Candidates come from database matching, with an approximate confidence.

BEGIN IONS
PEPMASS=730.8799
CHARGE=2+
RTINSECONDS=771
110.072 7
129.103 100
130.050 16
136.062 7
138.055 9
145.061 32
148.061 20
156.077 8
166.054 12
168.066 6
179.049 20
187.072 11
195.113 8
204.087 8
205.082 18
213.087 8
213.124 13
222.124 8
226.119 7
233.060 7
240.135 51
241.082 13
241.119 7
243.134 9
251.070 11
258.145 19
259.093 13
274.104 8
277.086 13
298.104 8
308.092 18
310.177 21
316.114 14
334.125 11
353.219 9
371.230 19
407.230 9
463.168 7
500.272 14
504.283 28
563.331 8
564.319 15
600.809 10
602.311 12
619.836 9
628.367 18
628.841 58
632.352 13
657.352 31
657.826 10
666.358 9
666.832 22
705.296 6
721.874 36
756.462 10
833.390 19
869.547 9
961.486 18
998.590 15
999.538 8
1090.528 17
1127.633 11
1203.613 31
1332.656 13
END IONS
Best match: KEIEKKLEEEGE, confident, 99%
Modifications: none
Formula: C62H105N15O25
Calculated mass: 1459.7406 Da
Precursor error: +3.2 ppm
Bond coverage: 11 of 11
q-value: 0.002
Organism: Mus musculus
Neutral mass: 1459.745 Da
Order taken from the database: none
Peak annotations: y1-18 (130.050), y1 (148.061), y2-18 (187.072), y2 (205.082), b2-18 (240.135), internal EE-18 (241.082), b2-17 (241.119), internal EI (243.134), b2 (258.145), internal EE (259.093), y3-18 (316.114), y3 (334.125), b3-18 (353.219), b3 (371.230), y4 (463.168), b4 (500.272), b9(2+) (564.319), y10(2+) (602.311), b10-18(2+) (619.836), b5 (628.367), b10(2+) (628.841), b11(2+) (657.352), y11-18(2+) (657.826), y11(2+) (666.832), y6 (705.296), precursor-18(2+) (721.874), b6 (756.462), y7 (833.390), b7 (869.547), y8 (961.486), b8 (998.590), y9 (1090.528), b9 (1127.633), y10 (1203.613), y11 (1332.656)

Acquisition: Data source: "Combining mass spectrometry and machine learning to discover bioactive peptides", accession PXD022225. The sample was prepared from Mus musculus. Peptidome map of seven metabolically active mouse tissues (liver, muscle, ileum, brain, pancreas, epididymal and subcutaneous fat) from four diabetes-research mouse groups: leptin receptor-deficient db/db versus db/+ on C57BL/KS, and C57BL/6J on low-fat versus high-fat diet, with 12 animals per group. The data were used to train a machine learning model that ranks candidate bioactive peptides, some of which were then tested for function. Recorded for this sample: material: liver; strain: C57BL/KS; genotype: Lepr db/+; health: lean control; time: age 15 weeks. Enzyme: none (no digestion step). Precursor fragmentation: HCD.